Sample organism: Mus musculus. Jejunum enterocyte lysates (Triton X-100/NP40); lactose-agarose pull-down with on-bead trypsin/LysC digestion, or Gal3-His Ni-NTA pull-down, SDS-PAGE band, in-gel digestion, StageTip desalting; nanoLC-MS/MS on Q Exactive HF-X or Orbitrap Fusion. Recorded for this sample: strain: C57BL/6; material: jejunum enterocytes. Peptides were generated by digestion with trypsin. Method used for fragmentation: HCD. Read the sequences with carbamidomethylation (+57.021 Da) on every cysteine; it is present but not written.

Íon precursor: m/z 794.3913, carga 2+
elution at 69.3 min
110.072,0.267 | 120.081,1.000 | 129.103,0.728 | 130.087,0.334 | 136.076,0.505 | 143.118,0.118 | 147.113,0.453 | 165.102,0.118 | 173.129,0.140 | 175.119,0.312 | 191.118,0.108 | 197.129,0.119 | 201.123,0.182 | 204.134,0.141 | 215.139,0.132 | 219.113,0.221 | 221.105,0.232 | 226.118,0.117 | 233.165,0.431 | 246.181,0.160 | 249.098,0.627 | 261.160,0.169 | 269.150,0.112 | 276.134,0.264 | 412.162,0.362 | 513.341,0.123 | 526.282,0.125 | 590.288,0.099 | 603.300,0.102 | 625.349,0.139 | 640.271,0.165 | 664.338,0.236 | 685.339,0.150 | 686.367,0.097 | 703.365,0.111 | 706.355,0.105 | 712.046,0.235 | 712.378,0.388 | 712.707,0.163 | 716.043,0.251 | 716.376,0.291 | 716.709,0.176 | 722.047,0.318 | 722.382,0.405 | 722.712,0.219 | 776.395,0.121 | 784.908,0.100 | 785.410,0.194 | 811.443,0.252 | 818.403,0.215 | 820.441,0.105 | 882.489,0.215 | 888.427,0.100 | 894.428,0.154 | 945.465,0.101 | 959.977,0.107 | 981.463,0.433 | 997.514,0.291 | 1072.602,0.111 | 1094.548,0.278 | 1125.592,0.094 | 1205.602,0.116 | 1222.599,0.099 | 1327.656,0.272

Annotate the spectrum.
147.113 [y1+ +K], 204.134 [y2+ +G], 590.288 [y5+ +DRD], 703.365 [y6+ +L], 818.403 [y7+ +D], 981.463 [y8+ +Y], 1094.548 [y9+ +L], 1222.599 [y10+ +Q], 685.339 [y11++ +F], 219.113 [b2+ +FA], 129.103 [y1-H2O+], 130.087 [y1-NH3+], 603.300 [y10-NH3++], 191.118 [a2+], 120.081 [imm F], 136.076 [imm Y]

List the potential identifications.
FAFQLYDLDRDGK (0.99)